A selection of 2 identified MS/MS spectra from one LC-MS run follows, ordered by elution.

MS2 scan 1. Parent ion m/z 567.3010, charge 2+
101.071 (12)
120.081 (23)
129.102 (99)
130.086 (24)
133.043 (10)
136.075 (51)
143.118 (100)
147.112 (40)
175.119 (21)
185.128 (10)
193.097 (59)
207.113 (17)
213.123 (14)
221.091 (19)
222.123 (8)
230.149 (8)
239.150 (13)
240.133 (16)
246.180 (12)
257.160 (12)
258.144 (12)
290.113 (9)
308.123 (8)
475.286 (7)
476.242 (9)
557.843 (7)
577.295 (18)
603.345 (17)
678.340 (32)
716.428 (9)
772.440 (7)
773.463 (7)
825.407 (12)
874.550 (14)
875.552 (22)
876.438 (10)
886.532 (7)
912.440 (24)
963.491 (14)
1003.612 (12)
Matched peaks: 147.11 is y_1+ +K; 475.29 is y_4+ +SLQ; 603.35 is y_6+ +GA; 716.43 is y_7+ +L; 963.49 is y_9+ +SC[+57.0215]; 258.14 is b_2+ +[+57.0215]-LS; 129.10 is y_1-H2O+; 130.09 is y_1-NH3+; 257.16 is y_2-H2O+; 240.13 is b_2-H2O+; 143.12 is a_1+; 230.15 is a_2+; 101.07 is imm(Q); 133.04 is imm(C(cam))
Best hit: [+57.0215]-LSC[+57.0215]LGASLQK (fairly confident, 90%)
Calculated monoisotopic mass: 1132.5910 Da; Neutral mass: 1132.587 Da

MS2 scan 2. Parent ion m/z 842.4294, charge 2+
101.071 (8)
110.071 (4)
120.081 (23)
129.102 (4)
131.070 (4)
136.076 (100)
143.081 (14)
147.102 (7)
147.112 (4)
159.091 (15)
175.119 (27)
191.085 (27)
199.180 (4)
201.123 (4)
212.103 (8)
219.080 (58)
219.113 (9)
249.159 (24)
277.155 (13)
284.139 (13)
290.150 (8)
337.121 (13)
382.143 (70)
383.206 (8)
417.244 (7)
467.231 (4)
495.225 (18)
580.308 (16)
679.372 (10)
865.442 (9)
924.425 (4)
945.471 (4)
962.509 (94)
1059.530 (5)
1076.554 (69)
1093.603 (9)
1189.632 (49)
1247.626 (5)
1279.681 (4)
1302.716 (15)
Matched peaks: 175.12 is y_1+ +R; 417.24 is y_3+ +LE; 580.31 is y_4+ +Y; 679.37 is y_5+ +V; 962.51 is y_7+ +PW; 1076.55 is y_8+ +N; 1189.63 is y_9+ +I; 1302.72 is y_10+ +I; 219.08 is b_2+ +SM; 382.14 is b_3+ +Y; 495.23 is b_4+ +I; 945.47 is y_7-NH3+; 1059.53 is y_8-NH3+; 191.09 is a_2+; 467.23 is a_4+; 212.10 is internal NP; 249.16 is internal YI-CO; 277.16 is internal YI; 284.14 is internal PW; 383.21 is internal PWV; 136.08 is imm(Y); 159.09 is imm(W)
Best hit: SMYIINPWVYLER (confident, 99%)
Calculated monoisotopic mass: 1682.8490 Da; Neutral mass: 1682.844 Da

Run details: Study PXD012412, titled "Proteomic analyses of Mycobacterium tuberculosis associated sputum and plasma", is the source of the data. Species listed for the study: Mycobacterium tuberculosis and Homo sapiens. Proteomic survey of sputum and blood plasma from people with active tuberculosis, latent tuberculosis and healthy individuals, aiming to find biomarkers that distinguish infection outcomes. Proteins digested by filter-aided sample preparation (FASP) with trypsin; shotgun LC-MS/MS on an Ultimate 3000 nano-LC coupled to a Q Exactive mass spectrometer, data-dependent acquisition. Sample conditions: extract: FASP tryptic digest. The protease used was trypsin. The mass spectrometer used was Q Exactive, with HCD as the fragmentation method.